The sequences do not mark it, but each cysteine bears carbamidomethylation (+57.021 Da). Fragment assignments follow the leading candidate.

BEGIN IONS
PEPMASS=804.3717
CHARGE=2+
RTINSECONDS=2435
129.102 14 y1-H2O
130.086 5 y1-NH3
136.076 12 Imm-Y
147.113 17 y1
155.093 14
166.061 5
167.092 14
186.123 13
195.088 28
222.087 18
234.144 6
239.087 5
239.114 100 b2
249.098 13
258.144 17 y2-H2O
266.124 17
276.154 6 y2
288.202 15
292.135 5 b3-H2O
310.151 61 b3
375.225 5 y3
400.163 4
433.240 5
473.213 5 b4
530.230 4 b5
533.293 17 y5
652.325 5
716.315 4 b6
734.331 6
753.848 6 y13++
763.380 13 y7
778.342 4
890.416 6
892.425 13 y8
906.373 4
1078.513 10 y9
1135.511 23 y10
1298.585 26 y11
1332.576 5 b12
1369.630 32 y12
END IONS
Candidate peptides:
1. THAYGWETESAVEK, 0.99
Mass error: +1.6 ppm
Share of listed intensity explained: 69%
Bonds covered: 11 of 13
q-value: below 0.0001
Taxon: Drosophila melanogaster
Neutral mass: 1606.729 Da

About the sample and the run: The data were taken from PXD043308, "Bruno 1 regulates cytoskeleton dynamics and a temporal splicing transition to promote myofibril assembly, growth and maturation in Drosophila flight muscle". Sample: Drosophila melanogaster. Recorded for this sample: material: flight muscle. The proteins were cleaved with trypsin. Tandem mass spectra were obtained on Q Exactive HF by means of HCD fragmentation.